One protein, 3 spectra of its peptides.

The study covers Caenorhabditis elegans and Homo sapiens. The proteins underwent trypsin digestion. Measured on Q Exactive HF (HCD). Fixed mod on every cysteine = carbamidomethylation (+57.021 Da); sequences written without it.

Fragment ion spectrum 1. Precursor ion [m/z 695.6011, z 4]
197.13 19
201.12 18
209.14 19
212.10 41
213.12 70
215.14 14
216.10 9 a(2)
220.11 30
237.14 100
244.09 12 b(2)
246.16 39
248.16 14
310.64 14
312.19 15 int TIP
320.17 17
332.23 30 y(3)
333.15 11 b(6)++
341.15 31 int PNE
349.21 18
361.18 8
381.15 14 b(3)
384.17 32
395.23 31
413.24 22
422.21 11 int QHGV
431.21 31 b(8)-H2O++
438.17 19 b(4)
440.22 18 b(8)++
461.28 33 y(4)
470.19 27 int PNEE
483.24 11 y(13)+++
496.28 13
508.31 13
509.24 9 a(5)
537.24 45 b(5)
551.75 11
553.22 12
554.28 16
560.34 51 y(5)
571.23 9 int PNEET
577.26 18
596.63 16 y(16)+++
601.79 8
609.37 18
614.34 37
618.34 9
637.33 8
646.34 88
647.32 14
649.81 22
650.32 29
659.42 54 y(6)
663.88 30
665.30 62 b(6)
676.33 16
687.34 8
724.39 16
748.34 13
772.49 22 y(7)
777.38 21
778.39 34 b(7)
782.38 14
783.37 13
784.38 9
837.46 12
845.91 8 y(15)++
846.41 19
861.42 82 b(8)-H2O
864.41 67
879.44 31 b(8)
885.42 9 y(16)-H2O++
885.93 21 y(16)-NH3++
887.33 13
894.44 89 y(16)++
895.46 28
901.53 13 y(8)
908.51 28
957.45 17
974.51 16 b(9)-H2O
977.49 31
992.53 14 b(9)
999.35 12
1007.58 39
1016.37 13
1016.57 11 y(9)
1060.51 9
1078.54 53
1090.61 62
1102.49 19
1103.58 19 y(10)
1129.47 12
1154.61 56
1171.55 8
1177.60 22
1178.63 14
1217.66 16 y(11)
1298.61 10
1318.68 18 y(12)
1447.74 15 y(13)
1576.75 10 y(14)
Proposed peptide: DQHGVQITIPNEETNSDEIVVEGKK - confident, 99%
Probable co-eluting peptide: VHM(ox)VAIDIFTTK [z=2] - b(2) at 237.14; y(2) at 248.16; y(3) at 349.21; b(3) at 384.17; y(4) at 496.28; b(5) at 554.28; y(6) at 724.39; b(7) at 782.38; y(8) at 908.51; y(9) at 1007.58; y(10) at 1154.61

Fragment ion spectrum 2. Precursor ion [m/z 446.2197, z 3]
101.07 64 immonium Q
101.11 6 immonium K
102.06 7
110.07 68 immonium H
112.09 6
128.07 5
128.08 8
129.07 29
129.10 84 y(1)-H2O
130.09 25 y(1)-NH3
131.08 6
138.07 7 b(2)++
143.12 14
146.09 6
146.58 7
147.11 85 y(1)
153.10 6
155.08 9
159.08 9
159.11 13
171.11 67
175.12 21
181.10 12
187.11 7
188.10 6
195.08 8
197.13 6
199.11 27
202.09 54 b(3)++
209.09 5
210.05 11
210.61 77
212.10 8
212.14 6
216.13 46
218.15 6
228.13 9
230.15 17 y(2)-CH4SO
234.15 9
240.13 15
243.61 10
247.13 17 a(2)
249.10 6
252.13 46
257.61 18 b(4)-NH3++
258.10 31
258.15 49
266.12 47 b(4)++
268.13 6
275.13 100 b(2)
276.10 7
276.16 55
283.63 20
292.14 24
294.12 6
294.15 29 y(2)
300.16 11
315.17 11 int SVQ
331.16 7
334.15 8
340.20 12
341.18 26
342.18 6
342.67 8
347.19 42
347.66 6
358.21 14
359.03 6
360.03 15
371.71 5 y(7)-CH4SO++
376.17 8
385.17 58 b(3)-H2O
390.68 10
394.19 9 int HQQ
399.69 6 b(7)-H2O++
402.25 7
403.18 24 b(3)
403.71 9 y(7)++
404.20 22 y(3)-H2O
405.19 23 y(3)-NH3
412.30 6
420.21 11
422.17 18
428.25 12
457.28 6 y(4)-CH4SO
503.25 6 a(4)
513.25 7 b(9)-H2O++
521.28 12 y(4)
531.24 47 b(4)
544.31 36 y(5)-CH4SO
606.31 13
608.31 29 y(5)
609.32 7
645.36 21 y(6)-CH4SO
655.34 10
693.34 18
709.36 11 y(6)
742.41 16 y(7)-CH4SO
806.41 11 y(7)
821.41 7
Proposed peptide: HHQQPTSVQM(ox)K - confident, 99%

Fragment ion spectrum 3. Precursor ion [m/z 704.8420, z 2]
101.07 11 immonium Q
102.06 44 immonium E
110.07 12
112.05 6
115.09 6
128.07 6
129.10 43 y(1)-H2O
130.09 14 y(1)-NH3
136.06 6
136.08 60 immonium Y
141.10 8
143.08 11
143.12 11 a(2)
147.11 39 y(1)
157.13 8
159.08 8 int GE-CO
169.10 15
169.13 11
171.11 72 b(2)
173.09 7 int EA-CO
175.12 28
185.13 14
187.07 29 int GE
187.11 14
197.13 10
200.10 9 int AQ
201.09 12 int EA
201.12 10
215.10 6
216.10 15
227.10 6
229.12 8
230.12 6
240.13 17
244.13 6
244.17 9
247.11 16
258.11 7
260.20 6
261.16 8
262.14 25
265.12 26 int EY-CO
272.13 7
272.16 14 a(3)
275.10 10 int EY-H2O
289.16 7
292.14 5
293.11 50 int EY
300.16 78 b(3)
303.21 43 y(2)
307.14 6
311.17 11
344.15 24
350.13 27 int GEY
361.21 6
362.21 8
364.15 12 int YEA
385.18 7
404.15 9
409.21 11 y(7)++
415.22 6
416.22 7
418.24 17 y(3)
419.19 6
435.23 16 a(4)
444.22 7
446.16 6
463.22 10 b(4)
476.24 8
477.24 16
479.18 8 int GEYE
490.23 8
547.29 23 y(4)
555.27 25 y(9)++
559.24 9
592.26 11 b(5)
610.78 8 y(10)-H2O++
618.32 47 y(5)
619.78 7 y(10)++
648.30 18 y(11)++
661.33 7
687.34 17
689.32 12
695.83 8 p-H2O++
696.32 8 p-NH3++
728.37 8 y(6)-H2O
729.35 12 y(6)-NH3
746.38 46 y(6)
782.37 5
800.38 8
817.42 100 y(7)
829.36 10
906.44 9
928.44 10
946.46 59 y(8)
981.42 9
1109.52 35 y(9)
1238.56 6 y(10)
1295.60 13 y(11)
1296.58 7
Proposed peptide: LGEYEAQAEDRK - confident, 99%

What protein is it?
K Homology domain-containing protein (vgln-1, Q17832, Caenorhabditis elegans).

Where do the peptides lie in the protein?
DQHGVQITIPNEETNSDEIVVEGKK (446-470), LGEYEAQAEDRK (992-1003), HHQQPTSVQMK (1171-1181).

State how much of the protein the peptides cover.
The peptides cover 48 of the 1220 residues, i.e. 4%.